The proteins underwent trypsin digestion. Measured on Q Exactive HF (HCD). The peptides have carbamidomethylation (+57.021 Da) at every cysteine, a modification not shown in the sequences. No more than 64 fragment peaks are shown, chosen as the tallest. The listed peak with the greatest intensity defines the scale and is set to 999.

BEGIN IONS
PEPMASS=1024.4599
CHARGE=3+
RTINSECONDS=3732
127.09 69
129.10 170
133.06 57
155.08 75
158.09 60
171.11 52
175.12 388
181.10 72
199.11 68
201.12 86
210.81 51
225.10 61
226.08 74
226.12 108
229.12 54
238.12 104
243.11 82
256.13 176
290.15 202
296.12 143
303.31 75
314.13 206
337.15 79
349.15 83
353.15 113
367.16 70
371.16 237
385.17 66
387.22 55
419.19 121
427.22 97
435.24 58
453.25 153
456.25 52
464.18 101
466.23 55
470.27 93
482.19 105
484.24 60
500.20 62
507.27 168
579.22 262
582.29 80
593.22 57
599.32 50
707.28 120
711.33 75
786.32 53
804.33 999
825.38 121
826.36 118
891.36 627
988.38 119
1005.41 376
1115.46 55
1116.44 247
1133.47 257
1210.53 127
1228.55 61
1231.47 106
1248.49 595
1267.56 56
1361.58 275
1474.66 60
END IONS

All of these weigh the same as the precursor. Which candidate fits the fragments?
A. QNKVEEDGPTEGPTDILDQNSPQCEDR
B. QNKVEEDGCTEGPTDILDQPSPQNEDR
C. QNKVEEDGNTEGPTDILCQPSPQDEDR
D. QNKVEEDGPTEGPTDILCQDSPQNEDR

The answer is A. b and y ions with a match: 15 for A, 6 for B, 6 for C and 9 for D.

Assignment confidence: near certain
Ions assigned:
175.12	y1
290.15	y2
419.19	y3
579.22	y4
707.28	y5
804.33	y6
891.36	y7
1005.41	y8
1133.47	y9
1248.49	y10
1361.58	y11
1474.66	y12
243.11	b2
470.27	b4
599.32	b5
158.09	y1-NH3
786.32	y6-H2O
988.38	y8-NH3
1115.46	y9-H2O
1116.44	y9-NH3
1231.47	y10-NH3
225.10	b2-H2O
226.08	b2-NH3
453.25	b4-NH3
582.29	b5-NH3
711.33	b6-NH3
825.38	b7-H2O
826.36	b7-NH3
1210.53	b11-NH3
127.09	int GP-CO
155.08	int GP
171.11	int PT-CO
181.10	int PT-H2O
199.11	int PT
201.12	int VE-CO
226.12	int PQ
229.12	int VE
238.12	int GPT-H2O
256.13	int GPT
296.12	int PTD-H2O
314.13	int PTD
371.16	int DGPT
385.17	int GPTE
427.22	int PTDI